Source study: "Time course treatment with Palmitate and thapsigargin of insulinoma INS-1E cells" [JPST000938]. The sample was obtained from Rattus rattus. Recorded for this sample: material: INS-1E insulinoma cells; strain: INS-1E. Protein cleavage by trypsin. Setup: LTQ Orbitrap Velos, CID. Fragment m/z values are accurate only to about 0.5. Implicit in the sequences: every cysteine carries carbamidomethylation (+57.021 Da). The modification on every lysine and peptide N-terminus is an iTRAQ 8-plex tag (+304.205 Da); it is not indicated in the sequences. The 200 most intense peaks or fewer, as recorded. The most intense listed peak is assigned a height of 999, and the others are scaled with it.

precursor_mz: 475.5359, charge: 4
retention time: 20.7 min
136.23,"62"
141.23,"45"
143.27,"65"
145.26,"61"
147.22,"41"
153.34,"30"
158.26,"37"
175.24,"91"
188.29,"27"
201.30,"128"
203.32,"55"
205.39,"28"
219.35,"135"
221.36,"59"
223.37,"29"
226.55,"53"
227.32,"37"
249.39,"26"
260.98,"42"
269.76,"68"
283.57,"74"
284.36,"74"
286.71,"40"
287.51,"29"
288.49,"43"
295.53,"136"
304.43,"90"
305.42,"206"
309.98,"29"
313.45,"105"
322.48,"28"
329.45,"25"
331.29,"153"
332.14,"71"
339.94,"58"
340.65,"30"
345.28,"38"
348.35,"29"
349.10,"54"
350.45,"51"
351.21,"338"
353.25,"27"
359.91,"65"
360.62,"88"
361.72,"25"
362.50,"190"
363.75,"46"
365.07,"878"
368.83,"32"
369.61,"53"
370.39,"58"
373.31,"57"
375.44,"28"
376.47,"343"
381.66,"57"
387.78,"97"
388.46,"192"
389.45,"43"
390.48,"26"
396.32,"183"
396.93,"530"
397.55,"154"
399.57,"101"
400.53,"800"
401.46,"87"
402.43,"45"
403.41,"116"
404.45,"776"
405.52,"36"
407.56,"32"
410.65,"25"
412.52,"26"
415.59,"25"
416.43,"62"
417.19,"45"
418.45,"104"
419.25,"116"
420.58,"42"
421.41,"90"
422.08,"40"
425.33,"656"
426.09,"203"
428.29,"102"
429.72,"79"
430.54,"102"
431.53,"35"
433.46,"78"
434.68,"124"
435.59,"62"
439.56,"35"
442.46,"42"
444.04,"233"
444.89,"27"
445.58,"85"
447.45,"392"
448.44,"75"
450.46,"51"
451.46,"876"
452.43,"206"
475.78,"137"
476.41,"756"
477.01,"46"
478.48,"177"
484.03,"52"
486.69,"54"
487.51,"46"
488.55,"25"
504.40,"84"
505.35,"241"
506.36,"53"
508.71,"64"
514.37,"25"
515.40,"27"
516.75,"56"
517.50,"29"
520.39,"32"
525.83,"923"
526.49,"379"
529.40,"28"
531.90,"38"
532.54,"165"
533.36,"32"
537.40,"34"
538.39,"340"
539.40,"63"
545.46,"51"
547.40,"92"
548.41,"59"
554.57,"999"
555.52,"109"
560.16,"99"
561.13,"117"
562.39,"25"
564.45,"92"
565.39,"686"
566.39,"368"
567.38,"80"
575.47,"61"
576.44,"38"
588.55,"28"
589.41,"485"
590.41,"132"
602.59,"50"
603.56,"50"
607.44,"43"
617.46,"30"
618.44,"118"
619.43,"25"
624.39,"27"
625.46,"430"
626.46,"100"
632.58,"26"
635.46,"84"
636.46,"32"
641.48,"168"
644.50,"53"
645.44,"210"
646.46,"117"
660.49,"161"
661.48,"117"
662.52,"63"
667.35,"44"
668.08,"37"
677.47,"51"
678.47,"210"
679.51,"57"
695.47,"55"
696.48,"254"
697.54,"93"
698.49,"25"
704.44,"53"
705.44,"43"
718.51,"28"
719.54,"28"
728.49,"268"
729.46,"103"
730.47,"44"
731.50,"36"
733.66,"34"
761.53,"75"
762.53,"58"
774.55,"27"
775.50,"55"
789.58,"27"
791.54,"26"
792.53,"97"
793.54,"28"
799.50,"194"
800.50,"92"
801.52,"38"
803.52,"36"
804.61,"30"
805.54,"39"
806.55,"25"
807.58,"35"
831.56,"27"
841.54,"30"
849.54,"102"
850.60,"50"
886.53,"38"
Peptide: AEIKGPEDK, 99%
Chemical formula: C63[13C]21H143N20[15N]3O25 | Intensity explained: 24% | Bond coverage: 7 of 8 | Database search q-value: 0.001 | Measured neutral mass: 1898.114 Da
Matched peaks: 554.57 b5^2+, 525.83 b4^2+, 451.46 y1, 425.33 y5^2+, 396.93 y4^2+, 376.47 b1, 505.35 b2, 678.47 y3-17, 452.43 y1 13C, 641.48 y6^2+, 618.44 b3, 849.54 y5, 792.53 y4, 679.51 y3-17 13C, 695.47 y3, 506.36 b2 13C, 850.60 y5 13C, 793.54 y4 13C, 619.43 b3 13C